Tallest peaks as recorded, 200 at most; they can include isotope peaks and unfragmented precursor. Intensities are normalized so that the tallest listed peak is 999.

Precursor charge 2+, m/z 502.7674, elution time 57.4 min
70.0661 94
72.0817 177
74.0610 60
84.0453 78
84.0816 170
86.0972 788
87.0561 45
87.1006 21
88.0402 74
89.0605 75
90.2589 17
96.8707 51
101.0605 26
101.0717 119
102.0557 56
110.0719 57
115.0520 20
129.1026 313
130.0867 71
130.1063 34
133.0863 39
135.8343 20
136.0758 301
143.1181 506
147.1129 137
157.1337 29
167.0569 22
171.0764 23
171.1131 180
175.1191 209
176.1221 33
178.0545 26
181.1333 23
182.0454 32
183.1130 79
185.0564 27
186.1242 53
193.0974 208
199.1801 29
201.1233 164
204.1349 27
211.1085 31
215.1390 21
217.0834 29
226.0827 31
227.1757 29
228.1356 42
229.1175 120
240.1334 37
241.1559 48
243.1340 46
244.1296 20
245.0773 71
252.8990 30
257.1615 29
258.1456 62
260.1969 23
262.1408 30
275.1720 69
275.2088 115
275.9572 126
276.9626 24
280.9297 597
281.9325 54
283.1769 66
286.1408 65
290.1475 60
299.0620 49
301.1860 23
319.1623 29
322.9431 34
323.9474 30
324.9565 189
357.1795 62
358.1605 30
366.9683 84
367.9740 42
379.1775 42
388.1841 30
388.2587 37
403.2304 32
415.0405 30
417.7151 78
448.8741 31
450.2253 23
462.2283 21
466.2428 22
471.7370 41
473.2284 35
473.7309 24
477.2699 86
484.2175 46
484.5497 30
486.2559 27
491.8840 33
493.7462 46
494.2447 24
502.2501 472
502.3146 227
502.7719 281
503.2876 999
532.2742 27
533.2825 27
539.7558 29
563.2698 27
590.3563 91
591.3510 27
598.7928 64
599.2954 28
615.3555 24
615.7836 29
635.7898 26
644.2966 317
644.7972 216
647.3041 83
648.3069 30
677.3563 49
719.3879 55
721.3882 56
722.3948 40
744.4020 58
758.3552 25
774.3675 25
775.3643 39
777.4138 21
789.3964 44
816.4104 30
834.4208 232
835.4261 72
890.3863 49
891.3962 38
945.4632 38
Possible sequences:
  GLDELSDKK | firm, 99%
Chemical formula: C42H73N11O17
Theoretical neutral mass: 1003.5186 Da
Precursor mass error: +1.6 ppm
Explained intensity: 31%
Bonds covered: 6 of 8
From protein: Tricalbin-2 (TCB2, P48231)
Location: 532-540
Neutral mass: 1003.520 Da
Interpreted peaks: 84.0453 [imm E-H2O]; 84.0816 [imm K-NH3]; 86.0972 [imm L/I]; 87.1006 [imm L/I isotope]; 88.0402 [imm D]; 102.0557 [imm E]; 129.1026 [y1-H2O+]; 130.0867 [y1-NH3+]; 130.1063 [y1-H2O+ isotope]; 143.1181 [a2+]; 147.1129 [y1+]; 171.1131 [b2+]; 258.1456 [a3+]; 275.2088 [y2+]; 286.1408 [b3+]; 358.1605 [internal LDE]; 417.7151 [y7++]; 477.2699 [y4+]; 502.7719 [p++]; 590.3563 [y5+]; 719.3879 [y6+]; 816.4104 [y7-H2O+]; 834.4208 [y7+]; 835.4261 [y7+ isotope]

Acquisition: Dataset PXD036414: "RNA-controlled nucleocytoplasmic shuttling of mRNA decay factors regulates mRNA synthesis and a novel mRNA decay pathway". The specimen is from Saccharomyces cerevisiae. Sample conditions: treatment: anti-FLAG pull-down (bait Xrn1-FLAG); extract: SDS-PAGE in-gel tryptic digest. Proteins were cut into peptides with trypsin. Mass spectrometer Q Exactive, fragmentation HCD.